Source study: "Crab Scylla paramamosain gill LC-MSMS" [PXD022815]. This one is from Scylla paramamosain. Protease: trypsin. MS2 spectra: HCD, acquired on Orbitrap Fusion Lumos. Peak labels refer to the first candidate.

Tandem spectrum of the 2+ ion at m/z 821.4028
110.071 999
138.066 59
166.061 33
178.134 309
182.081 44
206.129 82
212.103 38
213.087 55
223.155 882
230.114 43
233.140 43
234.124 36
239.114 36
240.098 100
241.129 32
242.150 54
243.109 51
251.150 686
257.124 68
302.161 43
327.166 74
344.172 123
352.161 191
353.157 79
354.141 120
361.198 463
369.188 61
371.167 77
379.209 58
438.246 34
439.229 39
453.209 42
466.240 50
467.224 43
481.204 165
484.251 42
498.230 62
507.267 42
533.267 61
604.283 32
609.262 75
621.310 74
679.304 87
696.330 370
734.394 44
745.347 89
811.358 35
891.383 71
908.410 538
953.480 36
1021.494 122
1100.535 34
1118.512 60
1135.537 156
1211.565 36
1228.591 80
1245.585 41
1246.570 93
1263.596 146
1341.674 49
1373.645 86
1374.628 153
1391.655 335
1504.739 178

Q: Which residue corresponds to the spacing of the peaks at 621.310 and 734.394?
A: The peaks are 113.084 apart, matching leucine or isoleucine (L/I) with residue mass 113.084.

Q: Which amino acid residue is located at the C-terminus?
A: The residue is tyrosine (Y).

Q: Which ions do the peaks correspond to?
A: 182.081 y_1, 696.330 y_5, 811.358 y_6, 908.410 y_7, 1021.494 y_8, 1135.537 y_9, 1263.596 y_10, 1391.655 y_11, 1504.739 y_12, 251.150 b_2, 379.209 b_3, 507.267 b_4, 621.310 b_5, 734.394 b_6, 679.304 y_5-NH3, 891.383 y_7-NH3, 1118.512 y_9-NH3, 1245.585 y_10-H2O, 1246.570 y_10-NH3, 1373.645 y_11-H2O, 1374.628 y_11-NH3, 233.140 b_2-H2O, 361.198 b_3-H2O, 604.283 b_5-NH3, 1341.674 b_11-H2O, 223.155 a_2, 212.103 QT-H2O internal, 213.087 PD internal, 230.114 QT internal, 242.150 LQ internal, 243.109 QN internal, 257.124 QQ internal, 369.188 PDR internal, 371.167 QQN internal, 484.251 LQQN internal, 498.230 PDRE internal, 110.071 imm H

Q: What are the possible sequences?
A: HLQQNIPDREQTY (0.99)